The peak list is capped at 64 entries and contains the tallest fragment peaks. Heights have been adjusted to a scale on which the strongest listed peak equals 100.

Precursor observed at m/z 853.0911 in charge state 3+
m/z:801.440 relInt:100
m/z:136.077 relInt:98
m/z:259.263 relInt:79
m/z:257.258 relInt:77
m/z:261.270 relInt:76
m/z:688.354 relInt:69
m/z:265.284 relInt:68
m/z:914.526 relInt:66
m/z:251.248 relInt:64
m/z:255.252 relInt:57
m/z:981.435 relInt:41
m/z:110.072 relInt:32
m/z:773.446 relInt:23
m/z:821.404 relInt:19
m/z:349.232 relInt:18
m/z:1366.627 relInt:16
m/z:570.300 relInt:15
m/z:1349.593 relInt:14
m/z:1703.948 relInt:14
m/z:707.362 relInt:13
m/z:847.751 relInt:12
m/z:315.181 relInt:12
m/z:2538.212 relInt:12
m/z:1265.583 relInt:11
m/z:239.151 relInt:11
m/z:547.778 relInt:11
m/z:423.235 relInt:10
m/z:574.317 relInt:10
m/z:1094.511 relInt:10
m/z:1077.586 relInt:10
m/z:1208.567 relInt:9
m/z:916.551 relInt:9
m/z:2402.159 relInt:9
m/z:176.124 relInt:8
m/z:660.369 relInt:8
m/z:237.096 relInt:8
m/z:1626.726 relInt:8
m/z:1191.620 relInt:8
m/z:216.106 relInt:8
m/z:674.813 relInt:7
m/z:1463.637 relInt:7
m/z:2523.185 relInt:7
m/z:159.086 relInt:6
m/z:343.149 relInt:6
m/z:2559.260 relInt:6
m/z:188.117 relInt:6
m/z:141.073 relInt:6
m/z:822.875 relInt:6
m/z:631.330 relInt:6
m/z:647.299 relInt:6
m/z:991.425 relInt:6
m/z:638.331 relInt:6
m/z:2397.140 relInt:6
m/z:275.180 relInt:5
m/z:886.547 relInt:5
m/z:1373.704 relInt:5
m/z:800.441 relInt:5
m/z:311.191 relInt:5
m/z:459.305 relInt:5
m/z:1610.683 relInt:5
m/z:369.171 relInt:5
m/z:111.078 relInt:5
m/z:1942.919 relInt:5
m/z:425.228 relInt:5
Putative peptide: [TMTpro]-GPDGGLLYNTGNIC[Carbamidomethyl]NHFFTR, 99%
Mods: a TMTpro tag on the N-terminus and carbamidomethylation on C14; Elemental formula: C107[13C]7H170N30[15N]2O33S; Monoisotopic mass: 2556.2504 Da; Bond coverage: 15 of 19; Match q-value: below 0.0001; Neutral mass: 2556.251 Da; Order not fixed by the main ion series: G1-D3, F18-R20
Interpreted peaks:
m/z:801.440 relInt:100 id:b6
m/z:136.077 relInt:98 id:Y immonium
m/z:259.263 relInt:79 id:unknown
m/z:257.258 relInt:77 id:unknown
m/z:261.270 relInt:76 id:unknown
m/z:688.354 relInt:69 id:b5
m/z:265.284 relInt:68 id:unknown
m/z:914.526 relInt:66 id:b7
m/z:251.248 relInt:64 id:unknown
m/z:255.252 relInt:57 id:unknown
m/z:981.435 relInt:41 id:y7
m/z:110.072 relInt:32 id:H immonium
m/z:773.446 relInt:23 id:a6
m/z:821.404 relInt:19 id:y6
m/z:349.232 relInt:18 id:unknown
m/z:1366.627 relInt:16 id:y11
m/z:570.300 relInt:15 id:y4
m/z:1349.593 relInt:14 id:y11-NH3
m/z:1703.948 relInt:14 id:unknown
m/z:707.362 relInt:13 id:y5
m/z:847.751 relInt:12 id:unknown
m/z:315.181 relInt:12 id:unknown
m/z:2538.212 relInt:12 id:unknown
m/z:1265.583 relInt:11 id:y10
m/z:239.151 relInt:11 id:unknown
m/z:547.778 relInt:11 id:unknown
m/z:423.235 relInt:10 id:y3
m/z:574.317 relInt:10 id:b3
m/z:1094.511 relInt:10 id:y8
m/z:1077.586 relInt:10 id:b8
m/z:1208.567 relInt:9 id:y9
m/z:916.551 relInt:9 id:unknown
m/z:2402.159 relInt:9 id:unknown
m/z:176.124 relInt:8 id:unknown
m/z:660.369 relInt:8 id:unknown
m/z:237.096 relInt:8 id:unknown
m/z:1626.726 relInt:8 id:y13-NH3
m/z:1191.620 relInt:8 id:b9
m/z:216.106 relInt:8 id:unknown
m/z:674.813 relInt:7 id:y11-H2O 2+
m/z:1463.637 relInt:7 id:y12-NH3
m/z:2523.185 relInt:7 id:unknown
m/z:159.086 relInt:6 id:unknown
m/z:343.149 relInt:6 id:unknown
m/z:2559.260 relInt:6 id:unknown
m/z:188.117 relInt:6 id:unknown
m/z:141.073 relInt:6 id:unknown
m/z:822.875 relInt:6 id:unknown
m/z:631.330 relInt:6 id:b4
m/z:647.299 relInt:6 id:unknown
m/z:991.425 relInt:6 id:unknown
m/z:638.331 relInt:6 id:unknown
m/z:2397.140 relInt:6 id:unknown
m/z:275.180 relInt:5 id:unknown
m/z:886.547 relInt:5 id:unknown
m/z:1373.704 relInt:5 id:unknown
m/z:800.441 relInt:5 id:unknown
m/z:311.191 relInt:5 id:unknown
m/z:459.305 relInt:5 id:unknown
m/z:1610.683 relInt:5 id:unknown
m/z:369.171 relInt:5 id:unknown
m/z:111.078 relInt:5 id:unknown
m/z:1942.919 relInt:5 id:unknown
m/z:425.228 relInt:5 id:unknown

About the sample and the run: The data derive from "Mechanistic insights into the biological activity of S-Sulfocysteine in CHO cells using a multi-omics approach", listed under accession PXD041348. The sample material stems from Cricetulus griseus. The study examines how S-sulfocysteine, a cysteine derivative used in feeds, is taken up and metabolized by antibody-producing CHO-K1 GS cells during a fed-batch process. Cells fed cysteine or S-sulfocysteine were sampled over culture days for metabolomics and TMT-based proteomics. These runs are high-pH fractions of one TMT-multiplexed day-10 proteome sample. Conditions of this sample: run type: fraction series; strain: CHO-K1 GS; material: cells; extract: tryptic peptides, high pH reversed-phase fraction; fraction: fraction 4. Digest: trypsin. Note that the instrument was timsTOF Pro.